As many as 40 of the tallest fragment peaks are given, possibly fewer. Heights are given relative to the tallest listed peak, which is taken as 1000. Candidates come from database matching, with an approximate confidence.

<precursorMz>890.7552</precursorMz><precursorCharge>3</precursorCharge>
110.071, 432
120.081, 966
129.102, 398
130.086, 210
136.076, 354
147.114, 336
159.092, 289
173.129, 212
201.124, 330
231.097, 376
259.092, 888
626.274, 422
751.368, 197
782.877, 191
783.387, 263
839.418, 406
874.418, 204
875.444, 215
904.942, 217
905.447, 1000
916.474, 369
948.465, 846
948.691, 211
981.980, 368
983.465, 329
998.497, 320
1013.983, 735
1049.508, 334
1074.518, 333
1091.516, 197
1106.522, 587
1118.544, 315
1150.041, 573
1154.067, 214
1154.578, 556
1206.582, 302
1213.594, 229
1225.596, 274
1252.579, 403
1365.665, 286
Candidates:
1) EELSNAMSMIQAITSKQEEM[+15.9949]QQK	99%
Mass error: +3.4 ppm | Intensity explained: 56% | Backbone bonds with an ion: 12 of 22
Annotation: {"y_1+": 147.114, "y_10+": 1252.579, "y_11+": 1365.665, "y_13++": 782.877, "y_14++": 839.418, "y_15++": 904.942, "y_16++": 948.465, "y_17++": 1013.983, "y_18++": 1049.508, "y_19++": 1106.522, "y_20++": 1150.041, "y_21++": 1206.582, "b_2+": 259.092, "y_1-H2O+": 129.102, "y_1-NH3+": 130.086, "y_17-CH4SO++": 981.980, "y_19-CH4SO++": 1074.518, "b_6-H2O+": 626.274, "a_2+": 231.097, "internal-LS-CO": 173.129, "internal-LS": 201.124}

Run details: Species listed for the study: Homo sapiens and Mus musculus. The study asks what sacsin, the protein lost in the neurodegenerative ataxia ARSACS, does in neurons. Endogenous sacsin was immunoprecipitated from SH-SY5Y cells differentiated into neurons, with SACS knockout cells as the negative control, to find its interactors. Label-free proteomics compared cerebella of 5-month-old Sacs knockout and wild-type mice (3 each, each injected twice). The sample: strain: C57BL/6; material: cerebellum; genotype: Sacs knockout; extract: whole tissue lysate (8 M urea); method: Orbitrap Exploris 480. Digested with trypsin. The technique used to fragment the peptides was HCD.